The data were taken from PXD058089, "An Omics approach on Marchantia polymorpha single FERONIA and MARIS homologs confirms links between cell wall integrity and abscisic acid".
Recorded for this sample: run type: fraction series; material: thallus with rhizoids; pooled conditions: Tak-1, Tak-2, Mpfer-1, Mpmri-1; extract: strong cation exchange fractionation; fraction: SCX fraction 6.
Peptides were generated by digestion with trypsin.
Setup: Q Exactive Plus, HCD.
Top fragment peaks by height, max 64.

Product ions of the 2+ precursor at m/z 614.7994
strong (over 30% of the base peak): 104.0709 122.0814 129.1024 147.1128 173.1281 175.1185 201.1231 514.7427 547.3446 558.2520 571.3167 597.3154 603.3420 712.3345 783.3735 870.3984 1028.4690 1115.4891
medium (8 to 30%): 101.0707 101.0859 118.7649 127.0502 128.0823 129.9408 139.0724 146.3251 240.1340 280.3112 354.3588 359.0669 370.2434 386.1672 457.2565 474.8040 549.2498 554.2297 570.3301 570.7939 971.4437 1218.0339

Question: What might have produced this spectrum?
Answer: ISGTSADGAGQHK, probability 99%

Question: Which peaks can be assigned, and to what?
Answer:
Q immonium	101.0707
y1-H2O	129.1024
y1	147.1128
a2	173.1281
b2	201.1231
b3-H2O	240.1340
y11^2+	514.7427
y12-H2O^2+	549.2498
y12^2+	558.2520
y6	597.3154
y7	712.3345
y8	783.3735
y9	870.3984
y10	971.4437
y11	1028.4690
y12	1115.4891

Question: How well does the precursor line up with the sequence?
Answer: The theoretical value, m/z 614.7995, yields a relative error of -0.1 ppm.

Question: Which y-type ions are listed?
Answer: y1, y6, y7, y8, y9, y10, y11 and y12.

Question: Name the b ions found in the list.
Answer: b2.

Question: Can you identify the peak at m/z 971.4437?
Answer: At m/z 971.4437 the ion is y10, which denotes the last 10 residues (TSADGAGQHK), charge 1+.